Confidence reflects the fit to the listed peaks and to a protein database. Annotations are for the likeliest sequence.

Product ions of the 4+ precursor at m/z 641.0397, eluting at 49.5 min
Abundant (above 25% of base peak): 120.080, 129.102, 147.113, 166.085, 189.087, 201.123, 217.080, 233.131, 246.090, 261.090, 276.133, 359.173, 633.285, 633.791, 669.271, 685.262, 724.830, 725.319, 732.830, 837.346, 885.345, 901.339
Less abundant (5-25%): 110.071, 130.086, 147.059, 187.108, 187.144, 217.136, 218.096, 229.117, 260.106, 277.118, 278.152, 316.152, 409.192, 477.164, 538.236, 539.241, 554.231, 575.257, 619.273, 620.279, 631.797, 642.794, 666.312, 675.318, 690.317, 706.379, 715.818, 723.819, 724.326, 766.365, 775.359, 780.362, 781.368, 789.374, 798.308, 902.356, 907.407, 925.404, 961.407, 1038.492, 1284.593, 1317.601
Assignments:
- 147.113: y(1) +K
- 278.152: y(2) +M
- 409.192: y(3) +M
- 538.236: y(4) +E
- 669.271: y(5) +M
- 798.308: y(6) +E
- 885.345: y(7) +S
- 619.273: b(5)
- 690.317: b(6) +A
- 575.257: b(10)++
- 631.797: b(11)++ +L
- 675.318: b(12)++ +S
- 732.830: b(13)++ +D
- 789.374: b(14)++ +L
- 129.102: y(1)-H2O
- 130.086: y(1)-NH3
- 666.312: b(12)-H2O++
- 723.819: b(13)-H2O++
- 724.326: b(13)-NH3++
- 780.362: b(14)-H2O++
- 233.131: a(2)
- 316.152: DLS internal
- 477.164: SEME internal
Proposed peptide: M[Oxidation]LKDDATDKDLSDLVSEMEMMK
Match confidence: confident, 99%
PTMs: oxidation on M1; Elemental formula: C104H177N25O41S4; Precursor error: -4.7 ppm; Matched intensity: 41%; Measured neutral mass: 2560.130 Da

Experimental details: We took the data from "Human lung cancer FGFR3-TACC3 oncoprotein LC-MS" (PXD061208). Sampled organism(s): Homo sapiens. Sample details: strain: A549; material: cell lysate immunoprecipitate; genotype: FGFR3 overexpression; extract: anti-FLAG immunoprecipitation. enzyme=trypsin. Spectra were recorded on Orbitrap Exploris 480 using HCD fragmentation.